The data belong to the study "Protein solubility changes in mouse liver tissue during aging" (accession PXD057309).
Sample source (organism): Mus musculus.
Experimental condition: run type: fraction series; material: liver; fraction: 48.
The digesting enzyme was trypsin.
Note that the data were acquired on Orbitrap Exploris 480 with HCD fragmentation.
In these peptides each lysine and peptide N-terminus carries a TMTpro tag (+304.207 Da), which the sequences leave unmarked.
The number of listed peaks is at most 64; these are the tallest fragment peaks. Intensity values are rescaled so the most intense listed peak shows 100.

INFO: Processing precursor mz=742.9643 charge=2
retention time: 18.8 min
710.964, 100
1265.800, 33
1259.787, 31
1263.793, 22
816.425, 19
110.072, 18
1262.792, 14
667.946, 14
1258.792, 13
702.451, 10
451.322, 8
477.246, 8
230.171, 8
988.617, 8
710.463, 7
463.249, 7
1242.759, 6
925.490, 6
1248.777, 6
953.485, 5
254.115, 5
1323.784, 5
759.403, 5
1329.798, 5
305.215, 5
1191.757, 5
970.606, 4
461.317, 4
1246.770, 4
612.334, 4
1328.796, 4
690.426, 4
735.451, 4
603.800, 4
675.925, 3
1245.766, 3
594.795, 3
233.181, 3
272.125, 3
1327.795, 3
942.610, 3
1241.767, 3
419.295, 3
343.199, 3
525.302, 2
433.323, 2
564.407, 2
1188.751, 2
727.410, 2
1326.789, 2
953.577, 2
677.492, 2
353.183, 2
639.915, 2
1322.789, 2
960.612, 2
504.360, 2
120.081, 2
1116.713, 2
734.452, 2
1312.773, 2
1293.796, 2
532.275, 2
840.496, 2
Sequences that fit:
* RAM[+15.9949]ELLK (about even, 40%)
* RAM[+15.9949]EILK (about even, 40%)
* AREM[+15.9949]LLK (less likely, 15%)
Measured neutral mass: 1483.914 Da
Annotation, taking the likeliest candidate: tag ion 305.215 | a1+ 433.323 | y1+ 451.322 | b1+ 461.317 | a2+ 504.360 | y2+ 564.407 | y3+ 677.492 | parent-CH4SO++ 710.964 | parent-NH3++ 734.452 | y5+ 953.577 | y6-CH4SO+ 960.612 | b6-CH4SO+ 970.606